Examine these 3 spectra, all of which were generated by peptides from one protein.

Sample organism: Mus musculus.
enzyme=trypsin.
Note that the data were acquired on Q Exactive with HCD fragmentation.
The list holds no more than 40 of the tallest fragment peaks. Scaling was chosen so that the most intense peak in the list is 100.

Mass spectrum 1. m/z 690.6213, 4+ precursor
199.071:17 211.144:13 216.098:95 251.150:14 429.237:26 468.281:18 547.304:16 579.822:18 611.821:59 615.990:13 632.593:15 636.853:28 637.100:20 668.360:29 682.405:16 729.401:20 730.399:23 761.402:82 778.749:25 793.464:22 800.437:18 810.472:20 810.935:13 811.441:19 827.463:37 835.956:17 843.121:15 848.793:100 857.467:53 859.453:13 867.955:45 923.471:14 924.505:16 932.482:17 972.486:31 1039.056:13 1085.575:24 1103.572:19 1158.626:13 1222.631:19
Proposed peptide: TNPLKETLQNVWIHLDGPGVM[+15.9949]RPK (0.90); else TNPLKETLQNVWIHLDGP[+15.9949]GVMRPK (0.05)
Annotated peaks, assuming the first:
199.071 17 b2-NH3
211.144 13 internal-PL
216.098 95 b2
251.150 14 internal-IH
429.237 26 y8^2
468.281 18 internal-PLKE
547.304 16 y4
579.822 18 y11-CH4SO^2
611.821 59 y11^2
615.990 13 ?
632.593 15 ?
636.853 28 ?
637.100 20 ?
668.360 29 y12^2
682.405 16 ?
729.401 20 y13-CH4SO^2
730.399 23 ?
761.402 82 y13^2
778.749 25 y20^3
793.464 22 y8-CH4SO
800.437 18 y7
810.472 20 ?
810.935 13 y14^2
811.441 19 y14^2 M+1
827.463 37 ?
835.956 17 y15-CH4SO^2
843.121 15 ?
848.793 100 y22^3
857.467 53 y8
859.453 13 ?
867.955 45 y15^2
923.471 14 y16-NH3^2
924.505 16 ?
932.482 17 ?
972.486 31 y9
1039.056 13 y18^2
1085.575 24 y10
1103.572 19 y19^2
1158.626 13 y20-H2O^2
1222.631 19 y11

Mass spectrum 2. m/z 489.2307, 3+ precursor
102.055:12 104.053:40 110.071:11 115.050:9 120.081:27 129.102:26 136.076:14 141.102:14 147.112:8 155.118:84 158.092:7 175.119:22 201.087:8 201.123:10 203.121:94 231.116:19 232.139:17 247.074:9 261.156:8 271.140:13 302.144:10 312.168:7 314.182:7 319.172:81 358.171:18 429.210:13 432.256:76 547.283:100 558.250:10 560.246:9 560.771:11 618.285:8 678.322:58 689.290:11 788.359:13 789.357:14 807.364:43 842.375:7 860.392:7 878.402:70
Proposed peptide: VMDK[+114.0429]AEMDLSGR (0.99)
Annotated peaks:
102.055 12 imm. E
104.053 40 imm. M
110.071 11 ?
115.050 9 ?
120.081 27 ?
129.102 26 ?
136.076 14 ?
141.102 14 ?
147.112 8 ?
155.118 84 ?
158.092 7 y1-NH3
175.119 22 y1
201.087 8 internal-AE
201.123 10 internal-LS
203.121 94 a2
231.116 19 b2
232.139 17 y2
247.074 9 internal-MD
261.156 8 ?
271.140 13 ?
302.144 10 y3-NH3
312.168 7 ?
314.182 7 internal-K[+114.0429]A
319.172 81 y3
358.171 18 internal-DK[+114.0429]
429.210 13 internal-DK[+114.0429]A
432.256 76 y4
547.283 100 y5
558.250 10 internal-DK[+114.0429]AE
560.246 9 internal-MDK[+114.0429]A
560.771 11 y9^2
618.285 8 y10^2
678.322 58 y6
689.290 11 ?
788.359 13 b6
789.357 14 y7-H2O
807.364 43 y7
842.375 7 ?
860.392 7 y8-H2O
878.402 70 y8

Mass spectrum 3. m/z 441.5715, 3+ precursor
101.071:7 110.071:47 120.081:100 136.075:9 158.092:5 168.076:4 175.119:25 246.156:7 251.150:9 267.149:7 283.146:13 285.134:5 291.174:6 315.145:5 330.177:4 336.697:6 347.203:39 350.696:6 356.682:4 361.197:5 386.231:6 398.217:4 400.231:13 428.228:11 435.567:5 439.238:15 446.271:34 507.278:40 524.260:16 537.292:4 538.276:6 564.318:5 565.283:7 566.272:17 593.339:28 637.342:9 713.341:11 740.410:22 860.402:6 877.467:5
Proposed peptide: QGFLHFFVTAR (0.99)
Annotated peaks:
101.071 7 a1
110.071 47 imm. H
120.081 100 imm. F
136.075 9 ?
158.092 5 a2
168.076 4 b2-H2O
175.119 25 y1
246.156 7 y2
251.150 9 internal-LH
267.149 7 ?
283.146 13 b5-H2O^2
285.134 5 internal-HF
291.174 6 ?
315.145 5 b3-H2O
330.177 4 y3-NH3
336.697 6 ?
347.203 39 y3
350.696 6 ?
356.682 4 b6-H2O^2
361.197 5 ?
386.231 6 ?
398.217 4 internal-FLH
400.231 13 ?
428.228 11 b4-H2O
435.567 5 precursor-H2O^3
439.238 15 y7^2
446.271 34 y4
507.278 40 ?
524.260 16 ?
537.292 4 ?
538.276 6 ?
564.318 5 ?
565.283 7 b5-H2O
566.272 17 b5-NH3
593.339 28 y5
637.342 9 ?
713.341 11 b6-NH3
740.410 22 y6
860.402 6 b7-NH3
877.467 5 y7

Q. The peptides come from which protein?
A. Coagulation factor XIII A chain (F13a1, Q8BH61).

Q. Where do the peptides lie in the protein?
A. VMDKAEMDLSGR (242-253), QGFLHFFVTAR (602-612), TNPLKETLQNVWIHLDGPGVMRPK (654-677).

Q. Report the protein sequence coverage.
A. 47 of 732 residues (6%).